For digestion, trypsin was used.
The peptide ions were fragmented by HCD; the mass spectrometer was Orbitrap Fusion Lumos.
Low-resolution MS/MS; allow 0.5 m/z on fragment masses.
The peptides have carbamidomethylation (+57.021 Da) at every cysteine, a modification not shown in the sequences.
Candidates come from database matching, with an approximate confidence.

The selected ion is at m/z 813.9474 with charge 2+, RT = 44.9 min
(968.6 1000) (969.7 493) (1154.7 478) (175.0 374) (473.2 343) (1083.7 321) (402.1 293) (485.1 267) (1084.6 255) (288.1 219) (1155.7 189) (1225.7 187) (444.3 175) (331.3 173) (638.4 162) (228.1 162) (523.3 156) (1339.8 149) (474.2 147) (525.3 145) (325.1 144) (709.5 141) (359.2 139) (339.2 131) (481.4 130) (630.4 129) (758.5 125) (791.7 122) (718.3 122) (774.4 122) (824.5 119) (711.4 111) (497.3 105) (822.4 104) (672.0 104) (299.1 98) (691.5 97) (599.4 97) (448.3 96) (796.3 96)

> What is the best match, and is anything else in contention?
{"(carb)-MLNAADPIQSVIALK": "85%"}

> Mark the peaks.
m/z 968.6: y9
m/z 969.7: y9 13C
m/z 1154.7: y11
m/z 175.0: b1
m/z 473.2: b4
m/z 1083.7: y10
m/z 402.1: b3
m/z 485.1: y9^2
m/z 288.1: b2
m/z 1155.7: y11 13C
m/z 1225.7: y12
m/z 444.3: y4
m/z 331.3: y3
m/z 1339.8: y13
m/z 474.2: b4 13C
m/z 630.4: y6
m/z 758.5: y7